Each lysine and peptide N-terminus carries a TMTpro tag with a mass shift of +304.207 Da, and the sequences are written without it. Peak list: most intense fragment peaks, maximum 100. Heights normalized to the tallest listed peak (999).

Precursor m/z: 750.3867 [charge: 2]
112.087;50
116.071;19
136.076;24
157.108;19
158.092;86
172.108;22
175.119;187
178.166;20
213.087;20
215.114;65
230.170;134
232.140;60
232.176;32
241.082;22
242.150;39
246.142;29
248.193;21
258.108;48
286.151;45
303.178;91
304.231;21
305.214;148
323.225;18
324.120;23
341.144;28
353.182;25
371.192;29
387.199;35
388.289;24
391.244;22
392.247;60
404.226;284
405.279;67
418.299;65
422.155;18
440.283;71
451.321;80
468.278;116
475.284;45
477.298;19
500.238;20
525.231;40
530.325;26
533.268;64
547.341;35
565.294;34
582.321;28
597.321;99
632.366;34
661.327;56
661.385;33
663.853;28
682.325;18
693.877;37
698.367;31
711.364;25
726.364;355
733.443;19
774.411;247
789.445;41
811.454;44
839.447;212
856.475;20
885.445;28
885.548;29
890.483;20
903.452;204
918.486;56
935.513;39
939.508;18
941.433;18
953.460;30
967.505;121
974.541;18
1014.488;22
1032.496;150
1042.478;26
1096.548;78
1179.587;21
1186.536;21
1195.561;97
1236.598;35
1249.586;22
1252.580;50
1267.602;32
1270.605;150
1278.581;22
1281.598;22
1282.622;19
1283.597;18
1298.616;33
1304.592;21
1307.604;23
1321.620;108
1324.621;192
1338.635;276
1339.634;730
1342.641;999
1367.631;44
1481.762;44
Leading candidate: YEELQQ[Deamidated]TAGR 99%
Elemental formula: C58[13C]7H103N15[15N]2O23 | Bonds covered: 9 of 9 | Neutral mass: 1498.759 Da | Order taken from the database: none
Interpreted peaks: 112.087 [imm. R-NH3], 136.076 [imm. Y], 157.108 [y1-H2O], 158.092 [y1-NH3], 175.119 [y1], 215.114 [y2-NH3], 232.140 [y2], 286.151 [y3-NH3], 303.178 [y3], 305.214 [whole tag], 353.182 [int(ELQ-H2O)], 371.192 [int(ELQ)], 387.199 [y4-NH3], 404.226 [y4], 440.283 [a1], 468.278 [b1], 500.238 [int(EELQ)], 533.268 [y5], 597.321 [b2], 661.327 [y6], 698.367 [a3], 726.364 [b3], 774.411 [y7], 811.454 [a4], 839.447 [b4], 885.445 [y8-H2O], 903.452 [y8], 939.508 [a5], 967.505 [b5], 1014.488 [y9-H2O], 1032.496 [y9], 1096.548 [b6], 1179.587 [b7-H2O]

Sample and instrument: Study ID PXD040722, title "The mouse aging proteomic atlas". Organism of origin: Mus musculus. Sample details: strain: C57BL/6J; genotype: wild type; mixed in run: ages 6, 15, 24 and 30 months. The protein sample was treated with trypsin for digestion. What were the spectra measured on? Orbitrap Fusion Lumos.